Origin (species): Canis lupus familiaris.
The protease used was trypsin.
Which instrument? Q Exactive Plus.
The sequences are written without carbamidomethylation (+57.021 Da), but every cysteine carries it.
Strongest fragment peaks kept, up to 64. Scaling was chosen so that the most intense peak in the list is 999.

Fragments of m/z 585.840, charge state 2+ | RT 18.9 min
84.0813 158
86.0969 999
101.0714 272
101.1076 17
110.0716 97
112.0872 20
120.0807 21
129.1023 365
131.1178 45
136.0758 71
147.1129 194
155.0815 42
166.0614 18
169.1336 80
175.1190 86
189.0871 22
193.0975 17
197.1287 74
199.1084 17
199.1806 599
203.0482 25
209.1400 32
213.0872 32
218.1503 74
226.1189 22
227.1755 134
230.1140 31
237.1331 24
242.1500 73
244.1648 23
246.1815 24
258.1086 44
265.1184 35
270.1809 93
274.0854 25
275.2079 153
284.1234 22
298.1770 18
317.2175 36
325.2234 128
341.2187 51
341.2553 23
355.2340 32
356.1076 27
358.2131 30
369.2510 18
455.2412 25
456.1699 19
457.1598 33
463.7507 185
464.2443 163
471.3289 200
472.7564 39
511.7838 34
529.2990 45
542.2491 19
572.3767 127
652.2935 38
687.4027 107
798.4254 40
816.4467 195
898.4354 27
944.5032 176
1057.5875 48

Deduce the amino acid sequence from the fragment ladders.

The precursor m/z of 585.840 at charge 2+ translates to a neutral mass of 1169.665 Da.

For the y series, read from the C-terminus and start from water plus a proton (19.018):
y1 147.1129: +128.0951 = K
y2 275.2079: +128.0950 = K
y4 471.3289: +196.1210 = possibly P + V (order not shown)
y5 572.3767: +101.0478 = T
y6 687.4027: +115.0260 = D
y7 816.4467: +129.0440 = E
y8 944.5032: +128.0565 = Q
y9 1057.5875: +113.0843 = L/I
What remains between the final y ion and the whole peptide (MH+)? 113.09 = L/I

b ladder as read from the N-terminus, with a proton (1.007) as the base:
b2 227.1755: +226.1682 = a mass that would fit L/I + L/I
b3 355.2340: +128.0585 = Q

What the steps support is LLQEDT<gap 196.1210>KK; they leave the rest open. Each L may be isoleucine.

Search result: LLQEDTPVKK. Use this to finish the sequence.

- PV: calculated 196.121, observed 196.1210
Total: 1169.666 Da calculated, 1169.665 Da from the precursor.

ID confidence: 99%
Marked peaks: 86.0969 immonium L/I | 199.1806 a2 | 129.1023 y1-H2O | 101.0714 immonium Q | 471.3289 y4 | 816.4467 y7 | 147.1129 y1 | 463.7507 y8-H2O^2+ | 944.5032 y8 | 464.2443 y8-NH3^2+ | 84.0813 immonium K-NH3 | 275.2079 y2 | 227.1755 b2 | 325.2234 internal PVK | 572.3767 y5 | 687.4027 y6 | 169.1336 internal PV-CO | 197.1287 internal PV | 242.1500 internal LQ | 1057.5875 y9 | 529.2990 y9^2+ | 258.1086 internal QE | 472.7564 y8^2+ | 355.2340 b3 | 230.1140 internal QE-CO | 298.1770 internal TPV | 199.1084 internal TP | 101.1076 immonium K